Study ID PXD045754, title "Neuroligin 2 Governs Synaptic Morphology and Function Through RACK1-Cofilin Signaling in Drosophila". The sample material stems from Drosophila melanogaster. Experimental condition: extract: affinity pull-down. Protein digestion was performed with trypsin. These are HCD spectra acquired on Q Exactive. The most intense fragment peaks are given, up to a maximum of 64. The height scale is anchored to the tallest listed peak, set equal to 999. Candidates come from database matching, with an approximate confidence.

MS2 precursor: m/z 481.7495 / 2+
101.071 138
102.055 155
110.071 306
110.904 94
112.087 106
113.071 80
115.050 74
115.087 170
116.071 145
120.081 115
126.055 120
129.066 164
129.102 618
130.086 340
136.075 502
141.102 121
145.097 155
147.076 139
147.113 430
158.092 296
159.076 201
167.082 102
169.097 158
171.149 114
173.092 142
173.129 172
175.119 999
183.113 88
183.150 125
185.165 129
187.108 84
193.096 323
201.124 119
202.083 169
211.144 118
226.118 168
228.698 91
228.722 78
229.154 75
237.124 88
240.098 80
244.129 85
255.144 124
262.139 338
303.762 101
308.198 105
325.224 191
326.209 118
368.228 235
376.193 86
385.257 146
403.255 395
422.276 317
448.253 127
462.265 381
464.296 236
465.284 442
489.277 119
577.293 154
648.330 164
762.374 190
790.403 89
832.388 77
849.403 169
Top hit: LSNADVSTR
ID confidence: 99%
Mods: none; Calculated mass: 961.4829 Da; Cleavages seen: 6 of 8; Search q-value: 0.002; Protein's organism: Drosophila melanogaster; Observed mass: 961.484 Da; Residues whose order the peaks leave open: V6-T8
Fragment ions:
101.071 138 ?
102.055 155 ?
110.071 306 ?
110.904 94 ?
112.087 106 R-NH3 immonium
113.071 80 ?
115.050 74 ?
115.087 170 ?
116.071 145 ?
120.081 115 ?
126.055 120 ?
129.066 164 ?
129.102 618 ?
130.086 340 ?
136.075 502 ?
141.102 121 ?
145.097 155 ?
147.076 139 ?
147.113 430 ?
158.092 296 y1-NH3+
159.076 201 ?
167.082 102 ?
169.097 158 ?
171.149 114 ?
173.092 142 ?
173.129 172 a2+
175.119 999 y1+
183.113 88 b2-H2O+
183.150 125 ?
185.165 129 ?
187.108 84 ?
193.096 323 ?
201.124 119 b2+
202.083 169 ?
211.144 118 ?
226.118 168 ?
228.698 91 ?
228.722 78 ?
229.154 75 ?
237.124 88 ?
240.098 80 ?
244.129 85 ?
255.144 124 ?
262.139 338 ?
303.762 101 ?
308.198 105 ?
325.224 191 ?
326.209 118 ?
368.228 235 ?
376.193 86 ?
385.257 146 ?
403.255 395 ?
422.276 317 ?
448.253 127 ?
462.265 381 y4+
464.296 236 ?
465.284 442 ?
489.277 119 ?
577.293 154 y5+
648.330 164 y6+
762.374 190 y7+
790.403 89 ?
832.388 77 ?
849.403 169 y8+